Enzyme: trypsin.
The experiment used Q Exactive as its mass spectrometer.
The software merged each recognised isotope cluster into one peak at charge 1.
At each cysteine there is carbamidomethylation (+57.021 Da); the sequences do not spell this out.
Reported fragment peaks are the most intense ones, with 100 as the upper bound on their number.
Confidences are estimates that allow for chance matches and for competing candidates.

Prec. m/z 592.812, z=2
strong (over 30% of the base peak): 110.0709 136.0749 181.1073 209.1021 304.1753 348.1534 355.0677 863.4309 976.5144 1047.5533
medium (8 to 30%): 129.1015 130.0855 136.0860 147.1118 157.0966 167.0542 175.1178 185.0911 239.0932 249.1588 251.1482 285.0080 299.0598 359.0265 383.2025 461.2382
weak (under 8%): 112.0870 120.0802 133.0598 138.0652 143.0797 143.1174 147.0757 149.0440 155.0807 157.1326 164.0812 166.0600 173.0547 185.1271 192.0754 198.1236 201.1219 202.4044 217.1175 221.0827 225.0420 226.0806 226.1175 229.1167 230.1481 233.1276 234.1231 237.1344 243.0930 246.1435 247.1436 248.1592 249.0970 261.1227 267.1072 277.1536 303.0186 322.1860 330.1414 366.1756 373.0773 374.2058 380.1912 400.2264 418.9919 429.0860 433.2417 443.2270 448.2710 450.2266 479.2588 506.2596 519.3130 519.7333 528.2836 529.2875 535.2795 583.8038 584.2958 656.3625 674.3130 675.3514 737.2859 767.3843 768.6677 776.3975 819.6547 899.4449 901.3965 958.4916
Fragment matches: 175.1178: y1 +R, 400.2264: y3 +PQ, 528.2836: y4 +Q, 675.3514: y5 +F, 776.3975: y6 +T, 863.4309: y7 +S, 976.5144: y8 +I, 1047.5533: y9 +A, 209.1021: b2 +HA, 322.1860: b3 +I, 383.2025: y3-17, 380.1912: y6-17^2, 958.4916: y8-18, 304.1753: b3-18, 767.3843: b7-18, 181.1073: a2, 583.8038: p-18^2, 584.2958: p-17^2, 157.1326: int AI-28, 185.1271: int AI, 198.1236: int QP-28, 201.1219: int IS, 226.1175: int QP, 110.0709: Imm-H, 112.0870: Imm-R-17, 120.0802: Imm-F
Putative IDs:
1) HAISTFQPQR, almost certain
Chemical formula: C52H81N17O15
Calculated mass: 1183.6098 Da
Matched intensity: 50%
Bonds covered: 8 of 9
Residues whose order the peaks leave open: P8-Q9